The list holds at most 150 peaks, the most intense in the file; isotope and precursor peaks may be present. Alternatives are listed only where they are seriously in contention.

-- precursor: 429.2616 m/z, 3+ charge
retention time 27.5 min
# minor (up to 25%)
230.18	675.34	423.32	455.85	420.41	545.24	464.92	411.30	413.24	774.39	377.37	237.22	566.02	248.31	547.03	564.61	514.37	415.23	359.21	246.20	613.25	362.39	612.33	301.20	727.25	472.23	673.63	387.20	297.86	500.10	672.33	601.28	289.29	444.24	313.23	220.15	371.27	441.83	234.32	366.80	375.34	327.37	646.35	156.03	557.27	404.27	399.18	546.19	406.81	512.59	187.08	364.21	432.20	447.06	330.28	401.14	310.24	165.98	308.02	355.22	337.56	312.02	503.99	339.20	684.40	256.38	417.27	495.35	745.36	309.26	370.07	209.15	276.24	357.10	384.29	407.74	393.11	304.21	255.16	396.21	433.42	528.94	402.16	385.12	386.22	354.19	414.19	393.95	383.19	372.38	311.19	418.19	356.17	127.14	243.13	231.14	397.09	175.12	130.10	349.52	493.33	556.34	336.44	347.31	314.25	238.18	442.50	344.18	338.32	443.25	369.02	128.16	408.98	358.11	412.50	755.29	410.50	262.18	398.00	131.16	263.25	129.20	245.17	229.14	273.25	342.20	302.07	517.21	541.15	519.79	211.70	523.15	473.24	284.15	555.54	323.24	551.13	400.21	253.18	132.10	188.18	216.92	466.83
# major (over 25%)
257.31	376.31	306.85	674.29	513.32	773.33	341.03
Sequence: [+229.1629]-AMLEVHK[+229.1629], 0.99
Mods: a TMT 6/10/11-plex tag on the N-terminus and a TMT 6/10/11-plex tag on K7
Calculated monoisotopic mass: 1284.7630 Da
Precursor error: -0.0 ppm
Explained intensity: 58%
Bonds covered: 6 of 6
Taxon: Homo sapiens
Precursor neutral mass: 1284.763 Da
Stretches of unproven order: none
Fragment ions:
376.31  y1
513.32  y2
257.31  y2 2+
612.33  y3
306.85  y3 2+
371.27  y4 2+
301.20  b1
432.20  b2
545.24  b3
674.29  b4
773.33  b5
455.85  b6 2+
359.21  y1-NH3
423.32  prec-H2O 3+
377.37  y1 M+1
514.37  y2 M+1
546.19  b3 M+1
675.34  b4 M+1
774.39  b5 M+1

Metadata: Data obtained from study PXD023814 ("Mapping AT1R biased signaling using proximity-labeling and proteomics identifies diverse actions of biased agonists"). Species: Homo sapiens. Conditions of this sample: material: cells (streptavidin-enriched proximity-labeled proteins); genotype: doxycycline-inducible AT1R-APEX overexpression; extract: biotin-streptavidin enrichment; method: TMT multiplexed labeling, Orbitrap. The digestion used trypsin. The peptide ions were fragmented by CID. Fragment tolerance: 0.5 m/z.